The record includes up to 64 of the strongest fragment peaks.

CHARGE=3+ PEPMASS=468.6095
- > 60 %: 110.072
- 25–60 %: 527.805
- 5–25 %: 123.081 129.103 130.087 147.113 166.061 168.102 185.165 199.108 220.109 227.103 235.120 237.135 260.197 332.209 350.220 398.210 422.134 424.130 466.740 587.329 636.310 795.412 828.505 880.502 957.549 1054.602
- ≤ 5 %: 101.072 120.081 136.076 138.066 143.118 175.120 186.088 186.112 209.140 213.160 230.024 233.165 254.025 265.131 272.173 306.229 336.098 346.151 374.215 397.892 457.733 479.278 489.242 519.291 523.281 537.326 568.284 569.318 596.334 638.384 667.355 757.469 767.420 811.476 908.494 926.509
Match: IVHPEANRVQIK [99%]
PTMs: none
Elemental formula: C62H106N20O17
Calculated monoisotopic mass: 1402.8045 Da
Precursor error: +1.6 ppm
Backbone bonds with an ion: 7 of 11
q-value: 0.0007
From protein: Large ribosomal subunit protein uL23 (rplW, A0A0K2G9I7)
Protein positions: 31-42
Protein's organism: Nitrospira moscoviensis
Specificity: one end was not made by the enzyme
Order taken from the database: I1-V2, N7-Q10
Marked peaks:
Q immonium: 101.072
H immonium: 110.072
y1-H2O: 129.103
y1-NH3: 130.087
y1: 147.113
a2: 185.165
int. AN: 186.088
int. PE-CO: 199.108
int. VH-CO: 209.140
b2: 213.160
int. PE: 227.103
int. HP: 235.120
int. VH: 237.135
y2: 260.197
b3-H2O: 332.209
b3: 350.220
y10³⁺: 397.892
y8²⁺: 479.278
y9-NH3²⁺: 519.291
y9²⁺: 527.805
int. PEANR: 568.284
y10-H2O²⁺: 587.329
y10²⁺: 596.334
int. PEANRV: 667.355
y6: 757.469
y7-NH3: 811.476
y7: 828.505
y8: 957.549
y9: 1054.602

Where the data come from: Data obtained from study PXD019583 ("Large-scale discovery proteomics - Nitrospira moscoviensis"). Organism of origin: Nitrospira moscoviensis. Conditions of this sample: strain: M-1; genome: NZ_CP011801.1; material: cells; medium: NOB mineral salts medium with nitrite; setting: membrane bioreactor, steady state; extract: membrane protein fraction (DDM solubilised). The peptides come from proteins digested with trypsin. Instrument used: Q Exactive.